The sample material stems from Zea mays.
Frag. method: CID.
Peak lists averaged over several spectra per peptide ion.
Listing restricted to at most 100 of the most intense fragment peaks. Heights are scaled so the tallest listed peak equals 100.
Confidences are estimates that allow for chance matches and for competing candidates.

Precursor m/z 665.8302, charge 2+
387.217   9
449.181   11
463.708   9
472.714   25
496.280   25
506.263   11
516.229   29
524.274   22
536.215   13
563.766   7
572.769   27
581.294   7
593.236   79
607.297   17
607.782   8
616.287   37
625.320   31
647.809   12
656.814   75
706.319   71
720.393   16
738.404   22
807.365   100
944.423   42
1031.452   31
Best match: VSLSHTLGSGGC[+57.0215]R 0.99
Modified residues: carbamidomethylation on C12 | Theoretical neutral mass: 1329.6459 Da | Cleavages seen: 9 of 12 | Order taken from the database: G10-R13
Peak identities:
| m/z | ion |
|---|---|
| 387.217 | b4 |
| 449.181 | y4 |
| 463.708 | y9-H2O(2+) |
| 472.714 | y9(2+) |
| 496.280 | a5 |
| 506.263 | b5-H2O |
| 516.229 | y10(2+) |
| 524.274 | b5 |
| 536.215 | y5 |
| 563.766 | y11-H2O(2+) |
| 572.769 | y11(2+) |
| 593.236 | y6 |
| 616.287 | y12(2+) |
| 625.320 | b6 |
| 656.814 | prec-H2O(2+) |
| 706.319 | y7 |
| 720.393 | b7-H2O |
| 738.404 | b7 |
| 807.365 | y8 |
| 944.423 | y9 |
| 1031.452 | y10 |